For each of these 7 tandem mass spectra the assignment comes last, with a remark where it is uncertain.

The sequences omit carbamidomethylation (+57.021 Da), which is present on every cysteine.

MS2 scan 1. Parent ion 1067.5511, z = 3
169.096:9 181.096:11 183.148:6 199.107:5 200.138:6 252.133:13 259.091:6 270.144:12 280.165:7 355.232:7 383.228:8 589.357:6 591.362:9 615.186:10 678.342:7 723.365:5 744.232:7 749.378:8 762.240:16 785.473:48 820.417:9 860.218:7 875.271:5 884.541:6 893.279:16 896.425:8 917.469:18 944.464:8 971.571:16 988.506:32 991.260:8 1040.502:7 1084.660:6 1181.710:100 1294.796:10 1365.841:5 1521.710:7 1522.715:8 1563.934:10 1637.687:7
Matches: unknown
Precursor neutral mass: 3199.631 Da

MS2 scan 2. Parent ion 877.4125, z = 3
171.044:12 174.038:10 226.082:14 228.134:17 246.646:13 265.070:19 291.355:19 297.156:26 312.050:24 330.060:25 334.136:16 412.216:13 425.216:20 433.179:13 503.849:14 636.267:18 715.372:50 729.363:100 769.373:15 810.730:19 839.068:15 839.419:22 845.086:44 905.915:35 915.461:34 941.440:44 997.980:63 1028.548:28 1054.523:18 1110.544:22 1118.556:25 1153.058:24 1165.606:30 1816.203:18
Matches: unidentified
Precursor neutral mass: 2629.216 Da

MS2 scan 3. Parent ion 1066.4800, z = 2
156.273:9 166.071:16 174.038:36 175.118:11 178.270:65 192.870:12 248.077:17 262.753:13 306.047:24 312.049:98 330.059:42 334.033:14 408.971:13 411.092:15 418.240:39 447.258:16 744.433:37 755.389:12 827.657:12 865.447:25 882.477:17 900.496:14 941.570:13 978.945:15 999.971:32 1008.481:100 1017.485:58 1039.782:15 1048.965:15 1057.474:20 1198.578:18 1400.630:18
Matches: unknown
Precursor neutral mass: 2130.945 Da

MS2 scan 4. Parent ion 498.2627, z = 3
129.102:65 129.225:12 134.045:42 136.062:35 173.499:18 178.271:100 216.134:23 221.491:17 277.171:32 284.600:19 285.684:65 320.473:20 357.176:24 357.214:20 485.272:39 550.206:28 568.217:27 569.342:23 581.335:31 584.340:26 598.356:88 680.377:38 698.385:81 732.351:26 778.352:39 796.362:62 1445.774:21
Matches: unidentified
Precursor neutral mass: 1491.766 Da

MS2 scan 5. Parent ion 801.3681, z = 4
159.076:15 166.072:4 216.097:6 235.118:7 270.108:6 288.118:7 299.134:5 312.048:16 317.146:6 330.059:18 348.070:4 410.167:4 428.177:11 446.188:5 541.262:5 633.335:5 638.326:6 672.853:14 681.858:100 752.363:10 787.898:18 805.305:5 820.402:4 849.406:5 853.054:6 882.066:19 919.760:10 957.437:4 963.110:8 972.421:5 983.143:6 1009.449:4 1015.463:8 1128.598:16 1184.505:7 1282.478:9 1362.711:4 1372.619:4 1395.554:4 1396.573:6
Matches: unknown
Precursor neutral mass: 3201.443 Da

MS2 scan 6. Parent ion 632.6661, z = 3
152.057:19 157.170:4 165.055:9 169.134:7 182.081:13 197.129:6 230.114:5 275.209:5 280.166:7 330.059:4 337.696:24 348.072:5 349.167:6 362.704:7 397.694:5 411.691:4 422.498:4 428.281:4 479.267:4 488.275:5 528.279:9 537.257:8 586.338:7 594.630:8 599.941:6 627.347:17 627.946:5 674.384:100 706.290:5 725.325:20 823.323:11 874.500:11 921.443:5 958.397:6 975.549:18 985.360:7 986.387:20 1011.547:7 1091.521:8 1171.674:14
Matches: no peptide assigned
Precursor neutral mass: 1894.976 Da

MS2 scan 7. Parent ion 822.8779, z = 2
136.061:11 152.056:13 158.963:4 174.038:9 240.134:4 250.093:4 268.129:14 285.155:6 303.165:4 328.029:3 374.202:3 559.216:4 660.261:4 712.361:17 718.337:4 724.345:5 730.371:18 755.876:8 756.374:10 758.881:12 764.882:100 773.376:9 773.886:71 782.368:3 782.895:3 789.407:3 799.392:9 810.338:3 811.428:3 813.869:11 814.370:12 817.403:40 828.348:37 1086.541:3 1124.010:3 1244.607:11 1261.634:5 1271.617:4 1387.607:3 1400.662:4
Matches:
- KEGSTNTVPATSASS[Phospho]K (medium)
- KEGSTNTVPATSAS[Phospho]SK (very low)
Localization is not certain.
Precursor neutral mass: 1643.741 Da
Fragment matches, assuming the first: 240.134 b2-18, 303.165 y3-98, 374.202 y4-98, 559.216 y5, 660.261 y6, 718.337 b7, 730.371 y8-98, 773.886 precursor-98^2, 789.407 a8, 799.392 b8-18, 810.338 y8-18, 813.869 precursor-18^2, 814.370 precursor-17^2, 817.403 b8, 828.348 y8, 1086.541 b11, 1244.607 b13, 1387.607 y14, 1400.662 b15-98

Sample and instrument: Species in the dataset: Saccharomyces cerevisiae and Homo sapiens. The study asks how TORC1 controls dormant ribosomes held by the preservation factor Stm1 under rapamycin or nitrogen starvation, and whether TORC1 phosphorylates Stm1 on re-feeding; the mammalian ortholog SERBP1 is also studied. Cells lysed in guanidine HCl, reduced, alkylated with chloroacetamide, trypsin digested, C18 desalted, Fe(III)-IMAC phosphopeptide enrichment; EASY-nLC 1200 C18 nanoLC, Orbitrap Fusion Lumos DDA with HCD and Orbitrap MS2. Spectrometer: Orbitrap Fusion Lumos.